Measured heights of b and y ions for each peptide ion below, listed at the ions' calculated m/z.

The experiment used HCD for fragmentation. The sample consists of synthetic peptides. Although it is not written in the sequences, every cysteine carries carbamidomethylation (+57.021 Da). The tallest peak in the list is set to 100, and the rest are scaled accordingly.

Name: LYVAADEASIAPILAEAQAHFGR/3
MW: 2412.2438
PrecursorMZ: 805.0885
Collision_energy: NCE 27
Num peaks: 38
175.119 5 y1
232.140 5 y2
277.155 100 b2
358.185 1 y6^2
376.223 39 b3
379.209 7 y3
393.704 1 y7^2
447.260 14 b4
493.744 2 y9^2
516.268 7 y4
518.297 8 b5
550.286 4 y10^2
606.828 1 y11^2
633.324 5 b6
655.354 42 y12^2
690.873 36 y13^2
715.363 6 y6
747.415 13 y14^2
762.367 4 b7
786.401 8 y7
790.931 26 y15^2
826.449 24 y16^2
833.404 4 b8
890.971 13 y17^2
915.443 8 y8
948.484 23 y18^2
984.003 28 y19^2
986.480 14 y9
1019.521 32 y20^2
1069.055 16 y21^2
1099.564 8 y10
1104.557 2 b11
1150.587 1 y22^2
1212.648 2 y11
1309.701 41 y12
1380.738 16 y13
1493.822 2 y14
1580.854 2 y15

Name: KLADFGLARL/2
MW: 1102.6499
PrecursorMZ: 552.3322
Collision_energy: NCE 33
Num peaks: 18
132.102 1 y1
242.186 7 b2
288.203 1 y2
313.223 4 b3
338.711 1 y6^2
359.240 3 y3
428.250 6 b4
472.324 2 y4
486.785 2 b9^2
529.346 17 y5
575.319 2 b5
632.340 1 b6
676.414 51 y6
745.424 1 b7
791.441 28 y7
816.461 1 b8
862.478 100 y8
975.562 56 y9

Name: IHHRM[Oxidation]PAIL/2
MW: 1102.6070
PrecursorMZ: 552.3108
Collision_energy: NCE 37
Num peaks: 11
132.102 12 y1
251.150 100 b2
346.176 27 b5^2
388.209 14 b3
394.703 9 b6^2
430.221 42 b7^2
486.763 5 b8^2
495.769 14 y8^2
544.310 12 b4
853.471 27 y7
859.436 6 b7

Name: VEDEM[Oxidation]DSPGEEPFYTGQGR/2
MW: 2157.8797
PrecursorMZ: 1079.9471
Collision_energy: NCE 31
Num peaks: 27
175.119 5 y1
229.118 7 b2
232.140 13 y2
344.145 12 b3
360.199 5 y3
417.220 30 y4
473.188 9 b4
518.268 43 y5
620.223 6 b5
669.310 8 y12^2
681.331 21 y6
712.826 2 y13^2
735.250 9 b6
822.282 11 b7
828.400 5 y7
919.335 1 b8
925.453 92 y8
976.356 1 b9
1054.495 28 y9
1105.399 3 b10
1183.538 6 y10
1234.442 3 b11
1240.559 12 y11
1337.612 100 y12
1424.644 19 y13
1539.671 12 y14
1686.706 1 y15

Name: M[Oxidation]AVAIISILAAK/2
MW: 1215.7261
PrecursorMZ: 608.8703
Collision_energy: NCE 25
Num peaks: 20
147.113 2 y1
218.150 4 y2
219.080 42 b2
289.187 4 y3
318.148 74 b3
389.185 23 b4
402.271 4 y4
499.834 1 y10^2
502.269 15 b5
515.355 3 y5
602.387 18 y6
615.353 5 b6
702.385 2 b7
715.471 42 y7
815.470 1 b8
828.555 38 y8
899.592 100 y9
928.554 1 b9
998.661 39 y10
1069.698 5 y11